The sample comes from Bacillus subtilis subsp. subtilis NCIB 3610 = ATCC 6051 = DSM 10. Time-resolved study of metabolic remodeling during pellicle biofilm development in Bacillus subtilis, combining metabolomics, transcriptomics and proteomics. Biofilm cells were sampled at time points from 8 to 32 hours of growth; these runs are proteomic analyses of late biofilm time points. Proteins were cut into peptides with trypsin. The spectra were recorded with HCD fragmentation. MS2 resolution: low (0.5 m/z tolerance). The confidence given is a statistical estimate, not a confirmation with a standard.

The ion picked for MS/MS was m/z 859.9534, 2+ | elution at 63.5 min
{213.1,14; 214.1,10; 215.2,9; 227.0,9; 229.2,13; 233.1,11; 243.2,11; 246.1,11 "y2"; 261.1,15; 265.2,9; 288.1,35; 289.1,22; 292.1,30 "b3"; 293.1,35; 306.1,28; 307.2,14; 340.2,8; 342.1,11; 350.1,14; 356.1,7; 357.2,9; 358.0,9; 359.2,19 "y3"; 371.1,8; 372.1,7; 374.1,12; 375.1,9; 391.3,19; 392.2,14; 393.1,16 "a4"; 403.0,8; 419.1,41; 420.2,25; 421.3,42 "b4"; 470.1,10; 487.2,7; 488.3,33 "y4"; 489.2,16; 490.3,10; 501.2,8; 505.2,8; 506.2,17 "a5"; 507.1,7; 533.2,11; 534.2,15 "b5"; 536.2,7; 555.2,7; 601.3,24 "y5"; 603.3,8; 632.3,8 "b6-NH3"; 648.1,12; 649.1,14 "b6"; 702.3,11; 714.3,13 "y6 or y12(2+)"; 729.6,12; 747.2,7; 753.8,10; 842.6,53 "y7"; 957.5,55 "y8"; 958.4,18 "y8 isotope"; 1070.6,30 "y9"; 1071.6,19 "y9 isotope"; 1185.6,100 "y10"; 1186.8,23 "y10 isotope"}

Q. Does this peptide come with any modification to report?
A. No modification to report.

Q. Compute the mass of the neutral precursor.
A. It is 1717.892 Da, since (m/z − 1.00728) × 2 gives that value.

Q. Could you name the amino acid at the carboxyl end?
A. Arginine [R].

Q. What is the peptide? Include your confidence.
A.
  AGYEIDIDQLIELAR [very strong, 99%]

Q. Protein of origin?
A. DNA polymerase/3'-5' exonuclease PolX (polX, P94544), residues 475 to 489.

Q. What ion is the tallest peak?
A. m/z 1185.6 is assigned as y10, that is, the last 10 residues (DIDQLIELAR), charge 1+.

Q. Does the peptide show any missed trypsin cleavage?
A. None present.